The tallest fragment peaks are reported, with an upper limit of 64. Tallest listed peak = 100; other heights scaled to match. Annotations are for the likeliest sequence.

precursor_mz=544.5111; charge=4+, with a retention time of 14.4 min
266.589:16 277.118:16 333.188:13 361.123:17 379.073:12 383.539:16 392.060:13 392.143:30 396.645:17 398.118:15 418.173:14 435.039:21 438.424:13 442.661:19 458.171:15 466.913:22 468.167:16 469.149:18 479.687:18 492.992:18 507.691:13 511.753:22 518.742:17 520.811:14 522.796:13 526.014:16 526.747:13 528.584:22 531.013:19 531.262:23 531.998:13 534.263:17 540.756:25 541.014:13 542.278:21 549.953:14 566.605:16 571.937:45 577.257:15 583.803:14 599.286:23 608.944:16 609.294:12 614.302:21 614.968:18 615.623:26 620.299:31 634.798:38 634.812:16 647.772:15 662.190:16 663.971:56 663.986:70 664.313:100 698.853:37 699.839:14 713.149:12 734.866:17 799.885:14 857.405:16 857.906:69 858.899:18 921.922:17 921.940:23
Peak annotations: b_3+ at 333.188, y_3-NH3+ at 418.173, y_14+++ at 571.937, b_5+ at 577.257, y_9++ at 599.286, y_10++ at 634.812, y_16+++ at 663.971, y_11++ at 698.853, y_13++ at 799.885, y_14++ at 857.405, y_15++ at 921.922
Match: GKFEDMAKADKARYEREM
Confidence in the match: 90%
Alternative assignments: none in contention
Elemental formula: C92H147N27O30S2 | Monoisotopic mass: 2174.0249 Da | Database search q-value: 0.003 | From protein: High mobility group protein B1 (Hmgb1, P63158) | Measured neutral mass: 2174.015 Da | Stretches of unproven order: G1-K2, M6-A7, D10-M18

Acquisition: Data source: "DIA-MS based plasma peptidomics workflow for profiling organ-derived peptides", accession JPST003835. Taxonomy: Mus musculus. Recorded for this sample: material: plasma; extract: endogenous peptide extract. No enzymatic digestion preceded the measurement of these peptides. Run on timsTOF HT.